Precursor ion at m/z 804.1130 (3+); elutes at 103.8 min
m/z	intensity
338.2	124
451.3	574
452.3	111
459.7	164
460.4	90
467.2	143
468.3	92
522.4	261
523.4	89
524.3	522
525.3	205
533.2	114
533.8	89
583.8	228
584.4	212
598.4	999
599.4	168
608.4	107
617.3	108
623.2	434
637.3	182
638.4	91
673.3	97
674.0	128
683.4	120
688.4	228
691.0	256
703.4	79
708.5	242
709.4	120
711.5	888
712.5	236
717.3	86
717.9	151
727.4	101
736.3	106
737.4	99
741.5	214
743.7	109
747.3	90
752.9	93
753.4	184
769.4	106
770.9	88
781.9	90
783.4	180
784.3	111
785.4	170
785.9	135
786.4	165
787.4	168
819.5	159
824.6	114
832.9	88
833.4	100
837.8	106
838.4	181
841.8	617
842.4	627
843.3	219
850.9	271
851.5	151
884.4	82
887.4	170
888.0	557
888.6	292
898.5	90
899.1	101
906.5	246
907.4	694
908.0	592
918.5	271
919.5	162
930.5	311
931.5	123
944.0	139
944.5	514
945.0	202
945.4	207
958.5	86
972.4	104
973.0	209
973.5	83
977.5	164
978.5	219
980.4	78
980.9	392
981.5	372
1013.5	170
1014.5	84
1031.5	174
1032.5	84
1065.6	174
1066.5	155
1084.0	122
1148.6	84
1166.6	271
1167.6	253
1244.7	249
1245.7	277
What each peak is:
- y(2) +YR, 338.2
- y(3) +E, 467.2
- y(4) +G, 524.3
- y(5) +L, 637.3
- y(8) +GLV, 906.5
- y(9) +A, 977.5
- y(12) +PGL, 1244.7
- y(13)^2+ +T, 673.3
- b(6), 819.5
- b(7) +V, 918.5
- b(8) +F, 1065.6
- b(9) +T, 1166.6
- b(12)^2+ +PGL, 717.3
- b(13)^2+ +A, 752.9
- b(16)^2+ +GLV, 888.0
- b(17)^2+ +L, 944.5
- b(9)-18, 1148.6
- b(10)-18, 1245.7
- y(12)^2+ or b(10)-18^2+, 623.2
- y(4) iso1, 525.3
- y(5) iso1, 638.4
- b(7) iso1, 919.5
- b(9) iso1, 1167.6
Candidate sequences: {"(tmtpro)-TAVGDAVFTPGLAGLVLGEYR": "99%"}
Modifications: a TMTpro tag on the N-terminus | Elemental formula: C104[13C]7H177N25[15N]2O32 | Intensity explained: 25% | Backbone bonds with an ion: 10 of 20 | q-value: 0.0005 | Taxon: Streptomyces formicae

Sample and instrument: The sample was prepared from Streptomyces formicae. Experimental condition: material: whole-cell biomass; medium: SFM agar; time: 5 days growth. The digesting enzyme was trypsin. How were the spectra acquired? On Orbitrap Eclipse, using CID. Fragments were measured at unit resolution, so match them within 0.5 m/z.